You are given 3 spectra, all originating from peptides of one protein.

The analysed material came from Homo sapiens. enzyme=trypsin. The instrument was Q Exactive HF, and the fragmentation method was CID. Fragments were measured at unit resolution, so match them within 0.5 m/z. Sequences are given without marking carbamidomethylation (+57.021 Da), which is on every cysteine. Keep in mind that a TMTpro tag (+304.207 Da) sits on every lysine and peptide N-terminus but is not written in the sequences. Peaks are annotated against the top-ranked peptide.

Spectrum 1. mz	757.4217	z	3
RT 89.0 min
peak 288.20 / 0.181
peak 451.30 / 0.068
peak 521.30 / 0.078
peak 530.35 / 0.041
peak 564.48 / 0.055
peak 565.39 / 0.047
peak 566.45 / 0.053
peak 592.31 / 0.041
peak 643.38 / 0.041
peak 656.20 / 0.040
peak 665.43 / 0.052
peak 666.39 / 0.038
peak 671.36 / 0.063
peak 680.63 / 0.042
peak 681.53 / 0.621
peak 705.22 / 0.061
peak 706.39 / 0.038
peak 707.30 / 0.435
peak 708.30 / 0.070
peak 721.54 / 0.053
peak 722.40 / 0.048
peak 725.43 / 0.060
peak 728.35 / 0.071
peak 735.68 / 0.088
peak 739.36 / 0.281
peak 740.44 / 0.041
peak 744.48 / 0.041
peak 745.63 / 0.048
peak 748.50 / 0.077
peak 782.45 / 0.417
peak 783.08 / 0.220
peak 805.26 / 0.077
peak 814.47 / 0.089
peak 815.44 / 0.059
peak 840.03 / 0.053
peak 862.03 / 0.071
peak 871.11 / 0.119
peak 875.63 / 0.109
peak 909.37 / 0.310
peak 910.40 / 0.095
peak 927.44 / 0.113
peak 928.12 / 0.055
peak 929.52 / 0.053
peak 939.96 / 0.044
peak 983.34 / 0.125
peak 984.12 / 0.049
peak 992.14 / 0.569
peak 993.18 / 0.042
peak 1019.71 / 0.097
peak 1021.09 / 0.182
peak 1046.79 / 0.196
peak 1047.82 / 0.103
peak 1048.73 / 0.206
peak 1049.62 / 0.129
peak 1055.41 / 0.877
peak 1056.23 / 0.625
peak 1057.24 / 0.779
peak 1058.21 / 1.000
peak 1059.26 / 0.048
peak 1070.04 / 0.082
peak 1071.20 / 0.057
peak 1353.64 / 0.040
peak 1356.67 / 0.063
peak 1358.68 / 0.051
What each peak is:
m/z 288.20: y2 +LR
m/z 530.35: y4 +LE
m/z 643.38: y5 +I
m/z 744.48: y6 +T
m/z 929.52: y8 +NA
m/z 681.53: y9++ +K
m/z 739.36: y10++ +D
m/z 782.45: y11++ +S
m/z 840.03: y12++ +D
m/z 875.63: y13++ +A
m/z 939.96: y14++ +E
m/z 521.30: b2 +SE
m/z 592.31: b3 +A
m/z 707.30: b4 +D
m/z 909.37: b6 +SD
m/z 671.36: b7++ +K
m/z 728.35: b8++ +N
m/z 814.47: b10++ +AT
m/z 871.11: b11++ +I
m/z 927.44: b12++ +L
m/z 992.14: b13++ +E
m/z 1048.73: b14++ +L
m/z 983.34: b13-H2O++ or b13-NH3++
m/z 708.30: b4 M+1
m/z 910.40: b6 M+1
Proposed peptides:
* SEADSDKNATILELR, very strong, 99%

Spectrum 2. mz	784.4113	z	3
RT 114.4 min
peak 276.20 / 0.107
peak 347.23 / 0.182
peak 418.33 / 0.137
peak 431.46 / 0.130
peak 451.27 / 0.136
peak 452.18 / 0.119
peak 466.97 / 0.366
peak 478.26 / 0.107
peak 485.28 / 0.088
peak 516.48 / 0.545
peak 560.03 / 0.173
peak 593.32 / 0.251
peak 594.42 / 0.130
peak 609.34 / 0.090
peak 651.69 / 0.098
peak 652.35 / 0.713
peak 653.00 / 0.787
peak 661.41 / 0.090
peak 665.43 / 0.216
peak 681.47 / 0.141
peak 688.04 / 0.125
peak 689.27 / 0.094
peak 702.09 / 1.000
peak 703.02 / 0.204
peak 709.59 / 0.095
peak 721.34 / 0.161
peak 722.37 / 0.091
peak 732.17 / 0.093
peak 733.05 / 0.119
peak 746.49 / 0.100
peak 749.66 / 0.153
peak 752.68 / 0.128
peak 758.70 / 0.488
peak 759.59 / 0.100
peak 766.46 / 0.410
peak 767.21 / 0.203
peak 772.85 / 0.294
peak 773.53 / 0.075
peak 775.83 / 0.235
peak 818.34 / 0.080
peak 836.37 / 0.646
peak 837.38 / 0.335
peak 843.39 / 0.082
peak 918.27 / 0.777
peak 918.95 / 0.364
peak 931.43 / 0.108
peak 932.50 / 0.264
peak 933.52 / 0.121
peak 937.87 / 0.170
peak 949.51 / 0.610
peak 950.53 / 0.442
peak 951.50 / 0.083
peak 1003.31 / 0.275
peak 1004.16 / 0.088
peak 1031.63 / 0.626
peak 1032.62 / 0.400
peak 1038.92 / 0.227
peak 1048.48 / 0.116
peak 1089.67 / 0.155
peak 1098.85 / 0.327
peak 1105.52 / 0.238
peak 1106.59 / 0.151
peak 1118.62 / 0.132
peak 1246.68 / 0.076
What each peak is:
m/z 276.20: y2 +TR
m/z 347.23: y3 +A
m/z 478.26: y4 +M
m/z 593.32: y5 +D
m/z 721.34: y6 +Q
m/z 836.37: y7 +D
m/z 949.51: y8 +I
m/z 1048.48: y9 +V
m/z 1105.52: y10 +G
m/z 418.33: b1 +L
m/z 746.49: b4 +SLQ
m/z 466.97: b6++ +DA
m/z 1031.63: b7 +V
m/z 1118.62: b8 +S
m/z 1246.68: b9 +Q
m/z 652.35: b10++ +G
m/z 702.09: b11++ +V
m/z 758.70: b12++ +I
m/z 1003.31: b16++
m/z 818.34: y7-H2O
m/z 931.43: y8-H2O
m/z 749.66: b12-H2O++
m/z 932.50: b6 or y8-NH3
m/z 594.42: y5 M+1
m/z 722.37: y6 M+1
m/z 837.38: y7 M+1
m/z 950.53: y8 M+1
m/z 1032.62: b7 M+1
m/z 1106.59: y10 M+1
Proposed peptides:
* LSLQDAVSQGVIDQDMATR, very strong, 99%

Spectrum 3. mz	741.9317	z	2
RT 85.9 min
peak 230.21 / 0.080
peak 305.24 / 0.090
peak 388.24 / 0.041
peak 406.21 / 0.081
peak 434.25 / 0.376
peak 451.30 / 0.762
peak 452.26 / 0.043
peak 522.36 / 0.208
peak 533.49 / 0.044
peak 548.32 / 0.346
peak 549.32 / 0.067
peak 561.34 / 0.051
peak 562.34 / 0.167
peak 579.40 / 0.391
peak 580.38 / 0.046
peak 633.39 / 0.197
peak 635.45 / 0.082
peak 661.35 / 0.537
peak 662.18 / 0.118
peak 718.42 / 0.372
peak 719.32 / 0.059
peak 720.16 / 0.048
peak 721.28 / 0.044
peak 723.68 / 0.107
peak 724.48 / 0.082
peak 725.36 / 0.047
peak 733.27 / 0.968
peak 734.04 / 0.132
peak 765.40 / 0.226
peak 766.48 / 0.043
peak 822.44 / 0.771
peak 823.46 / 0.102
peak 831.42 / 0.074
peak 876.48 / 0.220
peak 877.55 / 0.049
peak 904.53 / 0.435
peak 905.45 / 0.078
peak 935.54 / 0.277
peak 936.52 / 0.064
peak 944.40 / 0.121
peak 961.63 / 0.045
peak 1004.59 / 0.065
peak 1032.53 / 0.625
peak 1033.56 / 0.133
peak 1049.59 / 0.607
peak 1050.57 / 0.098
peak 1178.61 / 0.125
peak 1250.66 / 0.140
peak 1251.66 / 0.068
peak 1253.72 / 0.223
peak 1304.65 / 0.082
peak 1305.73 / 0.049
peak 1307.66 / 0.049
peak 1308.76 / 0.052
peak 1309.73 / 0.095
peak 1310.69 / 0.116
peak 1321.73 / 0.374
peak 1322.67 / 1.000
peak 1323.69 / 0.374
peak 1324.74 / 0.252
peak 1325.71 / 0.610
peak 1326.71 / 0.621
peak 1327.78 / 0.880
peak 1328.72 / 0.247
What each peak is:
m/z 451.30: y1 +K
m/z 579.40: y2 +Q
m/z 765.40: y3 +W
m/z 822.44: y4 +G
m/z 935.54: y5 +L
m/z 1049.59: y6 +N
m/z 434.25: b1 +E
m/z 548.32: b2 +N
m/z 661.35: b3 +L
m/z 718.42: b4 +G
m/z 904.53: b5 +W
m/z 1032.53: b6 +Q
m/z 561.34: y2-H2O
m/z 562.34: y2-NH3
m/z 406.21: a1
m/z 633.39: a3
m/z 876.48: a5
m/z 1004.59: a6
m/z 733.27: precursor-H2O++
m/z 452.26: y1 M+1
m/z 549.32: b2 M+1
m/z 580.38: y2 M+1
m/z 662.18: b3 M+1
m/z 719.32: b4 M+1
m/z 766.48: y3 M+1
m/z 823.46: y4 M+1
m/z 905.45: b5 M+1
m/z 936.52: y5 M+1
m/z 1033.56: b6 M+1
m/z 1050.57: y6 M+1
Proposed peptides:
* ENLGWQK, very strong, 98%

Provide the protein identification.
Desmoplakin (DSP, P15924).